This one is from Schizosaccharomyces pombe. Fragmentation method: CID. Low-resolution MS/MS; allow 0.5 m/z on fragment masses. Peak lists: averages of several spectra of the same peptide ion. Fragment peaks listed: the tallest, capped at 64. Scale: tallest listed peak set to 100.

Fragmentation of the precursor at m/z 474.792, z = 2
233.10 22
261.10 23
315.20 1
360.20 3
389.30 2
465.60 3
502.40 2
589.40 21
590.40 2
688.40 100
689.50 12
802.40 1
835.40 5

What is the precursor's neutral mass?
Applying (m/z − 1.00728) × 2 yields 947.569 Da.

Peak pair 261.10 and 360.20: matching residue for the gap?
The interval measures 99.10 and matches valine (V), residue mass 99.07.

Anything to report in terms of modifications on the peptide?
No, there is none to report.

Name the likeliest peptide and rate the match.
LFVSIIEK (confident, 99%)

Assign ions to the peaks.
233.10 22 a2
261.10 23 b2
315.20 1 unknown
360.20 3 b3
389.30 2 y3
465.60 3 precursor-H2O^2+
502.40 2 unknown
589.40 21 y5
590.40 2 y5 isotope
688.40 100 y6
689.50 12 y6 isotope
802.40 1 b7
835.40 5 y7

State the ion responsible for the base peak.
m/z 688.40 = y6; the last 6 residues (VSIIEK), charge 1+.

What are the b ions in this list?
b2, b3 and b7.

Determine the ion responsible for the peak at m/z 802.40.
You are looking at b7 at m/z 802.40, which corresponds to the first 7 residues (LFVSIIE), charge 1+.